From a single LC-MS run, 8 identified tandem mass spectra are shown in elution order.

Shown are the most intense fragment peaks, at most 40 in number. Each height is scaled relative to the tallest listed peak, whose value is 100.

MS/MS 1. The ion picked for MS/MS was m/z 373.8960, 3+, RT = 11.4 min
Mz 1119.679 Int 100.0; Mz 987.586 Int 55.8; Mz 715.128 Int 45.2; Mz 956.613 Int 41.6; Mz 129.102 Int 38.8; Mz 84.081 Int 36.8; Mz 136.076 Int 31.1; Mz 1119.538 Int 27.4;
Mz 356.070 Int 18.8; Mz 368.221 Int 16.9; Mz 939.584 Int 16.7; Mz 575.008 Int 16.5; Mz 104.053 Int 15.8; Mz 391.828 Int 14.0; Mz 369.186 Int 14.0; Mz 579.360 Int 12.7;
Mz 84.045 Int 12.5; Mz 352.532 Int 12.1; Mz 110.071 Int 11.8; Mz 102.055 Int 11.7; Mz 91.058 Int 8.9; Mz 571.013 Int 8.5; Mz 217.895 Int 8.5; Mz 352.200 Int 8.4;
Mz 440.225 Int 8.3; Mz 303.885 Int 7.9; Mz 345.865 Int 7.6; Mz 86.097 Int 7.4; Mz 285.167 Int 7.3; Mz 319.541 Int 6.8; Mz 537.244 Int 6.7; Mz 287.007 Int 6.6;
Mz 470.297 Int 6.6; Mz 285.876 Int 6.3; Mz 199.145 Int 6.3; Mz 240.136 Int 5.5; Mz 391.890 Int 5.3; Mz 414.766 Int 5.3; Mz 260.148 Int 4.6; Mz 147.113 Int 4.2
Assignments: 579.360: y(4) | 285.167: b(2) | 368.221: precursor-NH3^3+ | 1119.679: precursor | 84.045: Q-NH3 immonium | 84.081: K-NH3 immonium | 86.097: L/I immonium | 136.076: Y immonium
Putative peptide: RQQKIRKY [90%]
Error: -1.0 ppm
Share of listed intensity explained: 33%
Backbone bonds with an ion: 2 of 7

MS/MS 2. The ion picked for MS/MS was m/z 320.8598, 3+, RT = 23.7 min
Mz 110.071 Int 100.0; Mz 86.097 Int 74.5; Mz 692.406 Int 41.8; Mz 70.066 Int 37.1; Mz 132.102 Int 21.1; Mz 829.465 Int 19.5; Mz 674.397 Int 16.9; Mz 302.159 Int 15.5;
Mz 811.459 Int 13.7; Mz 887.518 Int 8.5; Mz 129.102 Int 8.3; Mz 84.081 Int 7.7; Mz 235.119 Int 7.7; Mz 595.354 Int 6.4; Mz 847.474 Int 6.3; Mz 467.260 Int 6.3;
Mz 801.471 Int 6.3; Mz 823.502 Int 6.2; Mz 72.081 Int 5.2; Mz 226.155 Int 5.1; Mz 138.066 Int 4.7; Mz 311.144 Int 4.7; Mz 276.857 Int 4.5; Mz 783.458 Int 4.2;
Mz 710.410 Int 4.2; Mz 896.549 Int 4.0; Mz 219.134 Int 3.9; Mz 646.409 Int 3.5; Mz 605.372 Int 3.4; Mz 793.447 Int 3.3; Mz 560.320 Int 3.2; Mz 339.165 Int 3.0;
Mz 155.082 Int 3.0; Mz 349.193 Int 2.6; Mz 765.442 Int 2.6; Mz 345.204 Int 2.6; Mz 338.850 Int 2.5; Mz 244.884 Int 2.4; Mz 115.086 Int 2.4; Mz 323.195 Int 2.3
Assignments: 132.102: y(1) | 219.134: y(2) | 823.502: y(8) | 235.119: b(2) | 323.195: b(6)^2+ | 829.465: b(8) | 345.204: b(3)-H2O | 811.459: b(8)-H2O | 801.471: a(8) | 155.082: int(PG) | 226.155: int(PK) | 339.165: int(PGPS) | 605.372: int(PKKPGP) | 70.066: P immonium | 84.081: K-NH3 immonium | 86.097: L/I immonium | 110.071: H immonium
Putative peptide: HPKKPGPSL [99%]
Error: +2.4 ppm
Share of listed intensity explained: 66%
Backbone bonds with an ion: 5 of 8

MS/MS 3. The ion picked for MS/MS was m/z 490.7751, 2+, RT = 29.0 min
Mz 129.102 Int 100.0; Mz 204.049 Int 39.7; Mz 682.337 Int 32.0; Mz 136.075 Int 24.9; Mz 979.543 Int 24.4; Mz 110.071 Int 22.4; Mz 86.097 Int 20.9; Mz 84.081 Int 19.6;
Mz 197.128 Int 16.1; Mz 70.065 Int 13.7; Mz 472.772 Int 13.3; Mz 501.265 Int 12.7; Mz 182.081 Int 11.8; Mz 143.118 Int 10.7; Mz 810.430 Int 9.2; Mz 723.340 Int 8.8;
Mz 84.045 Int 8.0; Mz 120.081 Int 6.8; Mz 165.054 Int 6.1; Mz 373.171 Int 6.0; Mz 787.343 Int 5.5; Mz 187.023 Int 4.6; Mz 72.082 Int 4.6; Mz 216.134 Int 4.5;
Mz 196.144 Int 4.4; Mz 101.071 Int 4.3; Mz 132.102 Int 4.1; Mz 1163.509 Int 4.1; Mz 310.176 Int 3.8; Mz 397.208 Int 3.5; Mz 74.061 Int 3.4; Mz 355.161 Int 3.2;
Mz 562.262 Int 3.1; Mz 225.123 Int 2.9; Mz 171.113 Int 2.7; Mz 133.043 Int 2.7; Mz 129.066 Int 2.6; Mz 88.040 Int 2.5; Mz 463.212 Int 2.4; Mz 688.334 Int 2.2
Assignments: 182.081: y(1) | 310.176: y(2) | 397.208: y(3) | 682.337: y(6) | 810.430: y(7) | 171.113: b(2) | 143.118: a(2) | 373.171: int(PSTS) | 501.265: int(PSTSK) | 70.065: P immonium | 74.061: T immonium | 84.081: K-NH3 immonium | 86.097: L/I immonium | 136.075: Y immonium
Putative peptide: GLKPSTSKY [99%]
Error: +1.8 ppm
Share of listed intensity explained: 37%
Backbone bonds with an ion: 5 of 8

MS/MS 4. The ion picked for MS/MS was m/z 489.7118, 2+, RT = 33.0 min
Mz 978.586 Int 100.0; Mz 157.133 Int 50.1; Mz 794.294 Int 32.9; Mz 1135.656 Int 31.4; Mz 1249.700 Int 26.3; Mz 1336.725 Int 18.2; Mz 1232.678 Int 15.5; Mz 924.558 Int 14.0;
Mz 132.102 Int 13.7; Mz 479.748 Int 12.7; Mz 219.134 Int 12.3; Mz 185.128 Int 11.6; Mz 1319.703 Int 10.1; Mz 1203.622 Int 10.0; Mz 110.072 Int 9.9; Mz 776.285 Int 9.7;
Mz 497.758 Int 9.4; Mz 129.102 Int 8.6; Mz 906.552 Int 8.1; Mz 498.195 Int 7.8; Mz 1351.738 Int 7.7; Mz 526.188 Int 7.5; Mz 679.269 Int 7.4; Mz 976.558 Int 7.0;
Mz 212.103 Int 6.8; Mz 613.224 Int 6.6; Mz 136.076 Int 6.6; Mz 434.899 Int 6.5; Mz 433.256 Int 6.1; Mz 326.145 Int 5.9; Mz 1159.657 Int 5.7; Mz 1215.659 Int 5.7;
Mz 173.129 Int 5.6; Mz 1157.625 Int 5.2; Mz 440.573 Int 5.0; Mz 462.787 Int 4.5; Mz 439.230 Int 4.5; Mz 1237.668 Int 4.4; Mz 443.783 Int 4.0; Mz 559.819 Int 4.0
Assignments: 679.269: y(6) | 794.294: y(7) | 185.128: b(2) | 776.285: y(7)-H2O | 157.133: a(2) | 110.072: H immonium | 136.076: Y immonium
Putative peptide: AIDSEGHSY [90%]
Error: +0.0 ppm
Share of listed intensity explained: 24%
Backbone bonds with an ion: 2 of 8

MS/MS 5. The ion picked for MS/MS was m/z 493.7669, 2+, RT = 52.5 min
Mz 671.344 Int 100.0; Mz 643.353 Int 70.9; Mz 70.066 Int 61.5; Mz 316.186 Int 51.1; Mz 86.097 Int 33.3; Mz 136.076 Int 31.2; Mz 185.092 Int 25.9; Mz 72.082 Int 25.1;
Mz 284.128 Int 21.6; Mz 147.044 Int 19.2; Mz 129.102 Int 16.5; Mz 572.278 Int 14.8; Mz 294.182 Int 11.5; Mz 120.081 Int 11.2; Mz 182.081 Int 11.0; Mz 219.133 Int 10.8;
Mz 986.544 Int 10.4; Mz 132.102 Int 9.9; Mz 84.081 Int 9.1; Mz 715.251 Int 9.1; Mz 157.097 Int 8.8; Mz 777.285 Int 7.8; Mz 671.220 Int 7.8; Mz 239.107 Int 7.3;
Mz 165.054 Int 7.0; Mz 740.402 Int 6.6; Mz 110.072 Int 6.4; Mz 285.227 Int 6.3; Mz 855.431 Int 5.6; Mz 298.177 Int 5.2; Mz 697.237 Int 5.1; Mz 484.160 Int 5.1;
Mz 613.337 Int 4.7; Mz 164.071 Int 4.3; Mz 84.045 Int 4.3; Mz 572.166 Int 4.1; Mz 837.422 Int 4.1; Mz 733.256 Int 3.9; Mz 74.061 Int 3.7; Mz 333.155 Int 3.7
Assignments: 132.102: y(1) | 219.133: y(2) | 316.186: y(3) | 185.092: b(2) | 572.278: b(6) | 671.344: b(7) | 855.431: b(9) | 298.177: y(3)-H2O | 837.422: b(9)-H2O | 157.097: a(2) | 643.353: a(7) | 70.066: P immonium | 72.082: V immonium | 86.097: L/I immonium
Putative peptide: SPRSSGVPSL [99%]
Error: -0.0 ppm
Share of listed intensity explained: 64%
Backbone bonds with an ion: 5 of 9

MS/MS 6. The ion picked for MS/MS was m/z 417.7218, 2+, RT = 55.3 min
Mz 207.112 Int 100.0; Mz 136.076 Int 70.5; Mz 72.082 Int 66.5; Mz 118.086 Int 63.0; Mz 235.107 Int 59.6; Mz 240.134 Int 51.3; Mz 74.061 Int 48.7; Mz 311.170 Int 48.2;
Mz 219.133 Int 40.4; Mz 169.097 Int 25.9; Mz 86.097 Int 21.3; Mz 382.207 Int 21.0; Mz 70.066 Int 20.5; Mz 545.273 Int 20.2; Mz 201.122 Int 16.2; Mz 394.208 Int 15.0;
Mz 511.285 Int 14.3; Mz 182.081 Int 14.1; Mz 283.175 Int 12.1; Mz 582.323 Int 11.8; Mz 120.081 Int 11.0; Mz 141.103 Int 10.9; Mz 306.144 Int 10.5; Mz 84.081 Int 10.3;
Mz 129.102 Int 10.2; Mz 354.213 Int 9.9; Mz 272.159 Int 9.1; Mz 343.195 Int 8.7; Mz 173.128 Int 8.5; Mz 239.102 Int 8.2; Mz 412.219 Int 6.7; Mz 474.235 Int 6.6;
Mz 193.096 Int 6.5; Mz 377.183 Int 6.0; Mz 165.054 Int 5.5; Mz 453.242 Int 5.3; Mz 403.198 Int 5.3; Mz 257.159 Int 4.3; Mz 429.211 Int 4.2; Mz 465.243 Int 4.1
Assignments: 118.086: y(1) | 219.133: y(2) | 235.107: b(2) | 306.144: b(3) | 403.198: b(4) | 474.235: b(5) | 545.273: b(6) | 201.122: y(2)-H2O | 272.159: y(3)-H2O | 343.195: y(4)-H2O | 511.285: y(6)-H2O | 582.323: y(7)-H2O | 207.112: a(2) | 141.103: int(AP-CO) | 169.097: int(AP) | 240.134: int(APA) | 311.170: int(APAA) | 412.219: int(PAAAT) | 70.066: P immonium | 72.082: V immonium | 74.061: T immonium | 136.076: Y immonium
Putative peptide: AYAPAAATV [99%]
Error: +0.9 ppm
Share of listed intensity explained: 80%
Backbone bonds with an ion: 7 of 8

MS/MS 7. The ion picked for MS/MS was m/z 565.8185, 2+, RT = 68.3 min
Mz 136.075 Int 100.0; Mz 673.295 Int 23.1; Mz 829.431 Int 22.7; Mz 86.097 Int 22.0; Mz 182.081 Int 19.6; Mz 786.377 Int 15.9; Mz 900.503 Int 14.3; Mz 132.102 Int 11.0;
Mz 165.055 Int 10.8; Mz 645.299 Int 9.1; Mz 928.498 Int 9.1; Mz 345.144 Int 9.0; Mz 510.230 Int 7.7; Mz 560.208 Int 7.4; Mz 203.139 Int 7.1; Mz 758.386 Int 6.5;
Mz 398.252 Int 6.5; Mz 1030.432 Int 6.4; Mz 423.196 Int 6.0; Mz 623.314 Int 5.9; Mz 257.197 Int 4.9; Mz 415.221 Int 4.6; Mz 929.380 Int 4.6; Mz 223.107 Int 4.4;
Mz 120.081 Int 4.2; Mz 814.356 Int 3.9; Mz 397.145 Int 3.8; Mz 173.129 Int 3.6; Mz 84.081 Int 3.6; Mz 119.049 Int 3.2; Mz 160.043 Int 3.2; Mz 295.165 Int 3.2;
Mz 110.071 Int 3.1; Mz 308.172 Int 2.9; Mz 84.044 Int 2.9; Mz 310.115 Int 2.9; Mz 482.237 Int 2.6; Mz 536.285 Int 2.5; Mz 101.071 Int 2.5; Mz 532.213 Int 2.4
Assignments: 132.102: y(1) | 203.139: y(2) | 398.252: b(3) | 829.431: b(7) | 415.221: b(7)^2+ | 928.498: b(8) | 900.503: a(8) | 84.044: Q-NH3 immonium | 86.097: L/I immonium | 101.071: Q immonium | 136.075: Y immonium
Putative peptide: RLQPYNGVAL [90%]
Error: -1.7 ppm
Share of listed intensity explained: 52%
Backbone bonds with an ion: 4 of 9

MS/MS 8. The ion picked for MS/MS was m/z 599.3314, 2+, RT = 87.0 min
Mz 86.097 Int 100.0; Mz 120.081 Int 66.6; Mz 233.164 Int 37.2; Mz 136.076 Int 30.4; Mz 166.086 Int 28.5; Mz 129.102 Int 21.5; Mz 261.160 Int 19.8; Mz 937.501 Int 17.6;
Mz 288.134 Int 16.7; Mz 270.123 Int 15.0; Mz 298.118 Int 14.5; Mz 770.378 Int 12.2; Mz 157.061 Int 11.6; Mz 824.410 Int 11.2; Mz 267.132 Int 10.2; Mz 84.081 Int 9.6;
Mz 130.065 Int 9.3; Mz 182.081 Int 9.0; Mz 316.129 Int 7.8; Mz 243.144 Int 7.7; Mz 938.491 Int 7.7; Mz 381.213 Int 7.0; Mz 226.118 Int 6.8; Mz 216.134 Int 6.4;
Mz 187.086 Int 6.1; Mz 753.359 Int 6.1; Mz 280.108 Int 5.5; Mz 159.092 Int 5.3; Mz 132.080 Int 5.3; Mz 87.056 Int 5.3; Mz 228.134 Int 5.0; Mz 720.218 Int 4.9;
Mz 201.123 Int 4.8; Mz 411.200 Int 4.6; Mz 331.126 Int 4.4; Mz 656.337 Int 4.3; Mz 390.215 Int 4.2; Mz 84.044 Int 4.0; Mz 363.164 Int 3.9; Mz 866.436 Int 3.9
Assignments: 166.086: y(1) | 381.213: y(3) | 824.410: y(7) | 937.501: y(8) | 261.160: b(2) | 233.164: a(2) | 201.123: int(LS) | 216.134: int(SK) | 228.134: int(NI) | 331.126: int(SEN) | 84.044: E-H2O immonium | 84.081: K-NH3 immonium | 86.097: L/I immonium | 87.056: N immonium | 120.081: F immonium
Putative peptide: IFLSENISKF [90%]
Error: +3.4 ppm
Share of listed intensity explained: 58%
Backbone bonds with an ion: 4 of 9

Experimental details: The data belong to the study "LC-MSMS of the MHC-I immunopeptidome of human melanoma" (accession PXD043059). The specimen is from Homo sapiens. The study maps the MHC class I immunopeptidome of human melanoma to identify tumor antigens for immunotherapy. HLA class I-bound peptides were immunopurified and sequenced by LC-MS/MS, and the peptides were identified against sample-specific databases built from RNA-sequencing. The deposited runs come from several melanoma samples (cell lines or tumor tissues), each injected once or twice, with no treatment groups. Recorded for this sample: extract: MHC class I immunoprecipitated peptides. No protease digestion was performed before the peptides were measured. Run on orbitrap.